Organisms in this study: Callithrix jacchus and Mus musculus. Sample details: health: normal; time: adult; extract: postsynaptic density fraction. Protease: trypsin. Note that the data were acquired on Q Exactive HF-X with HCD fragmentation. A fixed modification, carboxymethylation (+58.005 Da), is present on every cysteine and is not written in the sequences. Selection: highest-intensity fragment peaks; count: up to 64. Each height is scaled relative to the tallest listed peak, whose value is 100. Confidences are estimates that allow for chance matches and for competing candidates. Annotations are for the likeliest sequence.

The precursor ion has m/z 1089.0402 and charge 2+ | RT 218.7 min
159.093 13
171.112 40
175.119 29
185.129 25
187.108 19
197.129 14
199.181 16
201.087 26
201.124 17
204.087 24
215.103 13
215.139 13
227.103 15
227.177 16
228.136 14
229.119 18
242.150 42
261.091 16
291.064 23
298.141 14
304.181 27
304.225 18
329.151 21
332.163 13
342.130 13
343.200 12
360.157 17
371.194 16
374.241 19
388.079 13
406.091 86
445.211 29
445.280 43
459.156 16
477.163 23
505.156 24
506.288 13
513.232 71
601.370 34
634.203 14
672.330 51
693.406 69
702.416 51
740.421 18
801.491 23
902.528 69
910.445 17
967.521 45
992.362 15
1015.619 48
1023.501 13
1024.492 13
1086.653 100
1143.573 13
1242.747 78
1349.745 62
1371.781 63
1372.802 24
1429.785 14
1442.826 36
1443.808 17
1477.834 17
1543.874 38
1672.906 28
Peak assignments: y3 +QVK = 374.241, y4 +A = 445.280, y6 +GV = 601.370, y7 +T = 702.416, y8 +V = 801.491, y9 +T = 902.528, y10 +L = 1015.619, y11 +A = 1086.653, y13 +GV = 1242.747, y14 +E = 1371.781, y15 +A = 1442.826, y16 +T = 1543.874, y17 +E = 1672.906, b2 +CE = 291.064, b3 +D = 406.091, b4 +V = 505.156, b5 +E = 634.203, b9 = 992.362, b3-H2O = 388.079, a4 = 477.163, internal VA = 171.112, internal AL = 185.129, internal DV-CO = 187.108, internal LT-H2O = 197.129, internal AE = 201.087, internal TV = 201.124, internal DV = 215.103, internal LT = 215.139, internal QV = 228.136, internal VE = 229.119
Candidate: CEDVETAEGVALTVTGVAQVK (very strong)
Formula: C91H153N23O36S | Calculated mass: 2176.0569 Da | Error: +4.1 ppm | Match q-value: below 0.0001 | Precursor neutral mass: 2176.066 Da